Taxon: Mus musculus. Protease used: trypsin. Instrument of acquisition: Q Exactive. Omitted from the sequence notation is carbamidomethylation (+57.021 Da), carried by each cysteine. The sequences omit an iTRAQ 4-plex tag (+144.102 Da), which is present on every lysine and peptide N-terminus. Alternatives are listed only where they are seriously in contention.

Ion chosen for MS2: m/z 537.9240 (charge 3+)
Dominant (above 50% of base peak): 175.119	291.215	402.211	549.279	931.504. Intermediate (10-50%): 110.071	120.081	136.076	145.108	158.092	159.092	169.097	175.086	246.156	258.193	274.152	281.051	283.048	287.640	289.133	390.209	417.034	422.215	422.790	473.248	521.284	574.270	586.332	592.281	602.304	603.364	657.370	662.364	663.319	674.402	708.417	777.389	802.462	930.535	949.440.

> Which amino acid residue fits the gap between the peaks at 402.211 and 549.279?
The spacing of 147.068 matches phenylalanine (F), whose residue mass is 147.068.

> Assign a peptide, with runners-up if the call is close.
EQFLDGDAW[+15.9949]TNR (prob. 90%)

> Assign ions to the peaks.
y1 at 175.119, y3 at 390.209, y4 at 592.281, y5 at 663.319, b1 at 274.152, b2 at 402.211, b3 at 549.279, b4 at 662.364, b5 at 777.389, b7 at 949.440, y1-NH3 at 158.092, y4-H2O at 574.270, y4-H2O²⁺ at 287.640, a1 at 246.156, a3 at 521.284, Imm-F at 120.081, Imm-W at 159.092, whole tag at 145.108

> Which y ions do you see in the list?
y1, y3, y4 and y5.

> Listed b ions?
b1, b2, b3, b4, b5 and b7.